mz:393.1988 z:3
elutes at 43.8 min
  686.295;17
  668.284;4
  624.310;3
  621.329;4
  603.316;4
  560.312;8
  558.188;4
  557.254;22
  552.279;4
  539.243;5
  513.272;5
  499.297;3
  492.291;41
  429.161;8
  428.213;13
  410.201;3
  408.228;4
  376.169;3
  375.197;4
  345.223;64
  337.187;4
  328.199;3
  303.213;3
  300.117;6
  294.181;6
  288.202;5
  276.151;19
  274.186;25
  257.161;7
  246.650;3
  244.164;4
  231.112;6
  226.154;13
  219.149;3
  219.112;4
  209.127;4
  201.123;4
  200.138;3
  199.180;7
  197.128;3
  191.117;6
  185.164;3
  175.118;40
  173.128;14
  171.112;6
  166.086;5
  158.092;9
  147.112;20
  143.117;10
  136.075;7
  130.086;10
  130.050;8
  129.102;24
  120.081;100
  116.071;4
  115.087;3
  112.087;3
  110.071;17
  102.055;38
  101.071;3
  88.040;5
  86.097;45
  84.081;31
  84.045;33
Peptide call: KPSDEEFAVR, confident
PTMs: none
Molecular formula: C51H80N14O18
Calculated mass: 1176.5775 Da
Precursor error: -2.5 ppm
Bond coverage: 7 of 9
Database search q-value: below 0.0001
Protein: Rho guanine nucleotide exchange factor 7 (Arhgef7, Q9ES28)
Protein positions: 671-680
Organism: Mus musculus
Peak annotations: 175.12 -> y1; 274.19 -> y2; 345.22 -> y3; 492.29 -> y4; 246.65 -> y4²⁺; 621.33 -> y5; 226.15 -> b2; 428.21 -> b4; 557.25 -> b5; 686.30 -> b6; 158.09 -> y1-NH3; 257.16 -> y2-NH3; 328.20 -> y3-NH3; 603.32 -> y5-H2O; 209.13 -> b2-NH3; 410.20 -> b4-H2O; 539.24 -> b5-H2O; 668.28 -> b6-H2O; 143.12 -> int AV-CO; 171.11 -> int AV; 191.12 -> int FA-CO; 219.11 -> int FA; 300.12 -> int PSD; 429.16 -> int PSDE; 84.05 -> immonium E-H2O; 84.08 -> immonium K-NH3; 88.04 -> immonium D; 102.06 -> immonium E; 112.09 -> immonium R-NH3; 120.08 -> immonium F

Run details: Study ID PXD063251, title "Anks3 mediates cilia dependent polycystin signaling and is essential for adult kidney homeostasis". Sample: Mus musculus. Conditions of this sample: strain: Pkd1 flox/flox; Pax8rtTA; TetOCre; material: primary kidney cell culture; extract: anti-Anks3 immunoprecipitate, 75 kDa gel band. Proteolytic enzyme: trypsin. Instrument for these spectra: Q Exactive Plus.